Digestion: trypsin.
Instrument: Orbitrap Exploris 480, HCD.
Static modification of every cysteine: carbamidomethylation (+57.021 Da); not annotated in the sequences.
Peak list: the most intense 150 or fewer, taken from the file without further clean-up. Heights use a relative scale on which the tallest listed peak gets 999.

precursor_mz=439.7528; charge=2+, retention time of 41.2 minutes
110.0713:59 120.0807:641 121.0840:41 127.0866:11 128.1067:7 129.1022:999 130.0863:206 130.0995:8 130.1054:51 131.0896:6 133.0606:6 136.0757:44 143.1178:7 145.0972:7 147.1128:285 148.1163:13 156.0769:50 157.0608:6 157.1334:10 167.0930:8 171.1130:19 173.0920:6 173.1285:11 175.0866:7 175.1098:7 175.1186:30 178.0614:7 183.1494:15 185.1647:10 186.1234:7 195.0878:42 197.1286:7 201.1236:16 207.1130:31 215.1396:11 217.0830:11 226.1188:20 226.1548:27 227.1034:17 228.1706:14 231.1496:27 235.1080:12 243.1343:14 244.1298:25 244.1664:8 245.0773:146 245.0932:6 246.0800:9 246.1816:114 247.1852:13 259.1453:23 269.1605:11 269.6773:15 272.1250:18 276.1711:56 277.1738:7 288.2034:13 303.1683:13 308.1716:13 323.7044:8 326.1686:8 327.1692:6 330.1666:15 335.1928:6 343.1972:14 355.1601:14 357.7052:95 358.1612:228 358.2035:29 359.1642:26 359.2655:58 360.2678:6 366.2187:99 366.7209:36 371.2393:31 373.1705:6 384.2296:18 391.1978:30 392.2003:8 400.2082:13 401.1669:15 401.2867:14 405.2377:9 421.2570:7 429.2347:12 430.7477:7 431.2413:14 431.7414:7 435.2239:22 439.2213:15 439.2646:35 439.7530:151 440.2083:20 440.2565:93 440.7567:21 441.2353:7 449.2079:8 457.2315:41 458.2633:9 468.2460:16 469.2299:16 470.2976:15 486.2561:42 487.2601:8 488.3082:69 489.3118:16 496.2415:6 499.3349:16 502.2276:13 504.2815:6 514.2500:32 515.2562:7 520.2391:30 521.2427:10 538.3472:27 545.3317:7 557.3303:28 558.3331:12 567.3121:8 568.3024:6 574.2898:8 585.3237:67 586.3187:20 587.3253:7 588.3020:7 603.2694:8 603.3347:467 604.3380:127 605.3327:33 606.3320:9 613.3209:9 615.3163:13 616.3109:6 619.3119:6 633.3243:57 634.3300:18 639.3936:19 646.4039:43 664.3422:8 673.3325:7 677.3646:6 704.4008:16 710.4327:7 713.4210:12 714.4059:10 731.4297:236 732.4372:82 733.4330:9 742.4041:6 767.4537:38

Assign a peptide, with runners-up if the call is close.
{"FKDELVK": "99%"}

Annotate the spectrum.
y1-H2O 129.1022 | immonium F 120.0807 | y5 603.3347 | y1 147.1128 | y6 731.4297 | int(DEL) 358.1612 | y1-NH3 130.0863 | parent 2+ 439.7530 | int(DE) 245.0773 | y5 isotope 604.3380 | y2 246.1816 | y6 2+ 366.2187 | y6-NH3 2+ 357.7052 | parent 2+ isotope 440.2565 | y6 isotope 732.4372 | y4 488.3082 | y5-H2O 585.3237 | y3 359.2655 | b5 633.3243 | b2 276.1711 | y1-H2O isotope 130.1054 | int(KDEL) 486.2561 | immonium F isotope 121.0840 | int(DELV) 457.2315 | y6 2+ isotope 366.7209 | a5 605.3327 | b3 391.1978 | b4 520.2391 | y6-NH3 2+ isotope 358.2035 | int(DEL) isotope 359.1642 | int(KD) 244.1298 | b2-NH3 259.1453 | parent 2+ 2nd isotope 440.7567 | b5 isotope 634.3300 | y4 isotope 489.3118 | y4-H2O 470.2976 | y2-H2O 228.1706 | parent-NH3 2+ 431.2413 | int(KDE-H2O) 355.1601 | int(EL) 243.1343 | y1 isotope 148.1163 | y2 isotope 247.1852 | b4-H2O 502.2276 | b5-H2O 615.3163 | y6-H2O 713.4210 | int(EL-CO) 215.1396 | int(DE-CO) 217.0830 | y6-NH3 714.4059 | b4 isotope 521.2427 | int(DE) isotope 246.0800 | a5 isotope 606.3320 | int(KDEL) isotope 487.2601 | b3 isotope 392.2003 | parent-H2O 2+ 430.7477 | b2 isotope 277.1738 | parent-NH3 2+ isotope 431.7414 | y3 isotope 360.2678 | int(KDE) 373.1705 | y1-NH3 isotope 131.0896

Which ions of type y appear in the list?
y1, y2, y3, y4, y5 and y6.

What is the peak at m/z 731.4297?
You are looking at y6 at m/z 731.4297, which corresponds to the last 6 residues (KDELVK), charge 1+.